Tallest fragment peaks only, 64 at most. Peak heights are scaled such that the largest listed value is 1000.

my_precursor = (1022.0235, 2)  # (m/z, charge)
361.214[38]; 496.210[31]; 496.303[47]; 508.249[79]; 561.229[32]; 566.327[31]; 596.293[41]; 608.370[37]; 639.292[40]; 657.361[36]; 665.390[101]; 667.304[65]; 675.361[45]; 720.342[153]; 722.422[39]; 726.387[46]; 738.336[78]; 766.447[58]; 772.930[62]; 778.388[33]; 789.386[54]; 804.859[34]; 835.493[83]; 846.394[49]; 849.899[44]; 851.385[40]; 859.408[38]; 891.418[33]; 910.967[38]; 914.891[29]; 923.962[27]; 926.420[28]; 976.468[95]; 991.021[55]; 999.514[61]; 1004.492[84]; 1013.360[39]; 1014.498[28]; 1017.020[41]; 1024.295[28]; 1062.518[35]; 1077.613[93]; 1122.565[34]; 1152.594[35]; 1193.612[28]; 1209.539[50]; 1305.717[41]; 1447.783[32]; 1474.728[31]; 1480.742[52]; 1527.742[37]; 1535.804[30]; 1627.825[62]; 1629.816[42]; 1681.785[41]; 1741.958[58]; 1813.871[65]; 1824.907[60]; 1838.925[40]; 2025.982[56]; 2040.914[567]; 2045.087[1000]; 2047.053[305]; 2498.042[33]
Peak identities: 665.39 b8 | 1077.61 b13 | 835.49 b10 | 508.25 y4 | 738.34 y6 | 1305.72 b15 | 722.42 b9 | 361.21 y3 | 1474.73 y14-17 | 1535.80 b17
Shortlist:
1) GGAVPIGIGIGNADITEM(+15.99)QTI: good, 85%
Formula: C87H147N23O31S | Calculated mass: 2042.0354 Da | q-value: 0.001 | Taxon: Homo sapiens | Residues whose order the peaks leave open: G1-I8, G11-A13, D14-I15, T16-E17, Q19-I21

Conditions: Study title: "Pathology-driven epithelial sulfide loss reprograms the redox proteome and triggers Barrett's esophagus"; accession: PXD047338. Origin (species): Homo sapiens. The sample: material: esophageal biopsy. Peptides were produced with trypsin as the protease. Measured on timsTOF Pro 2.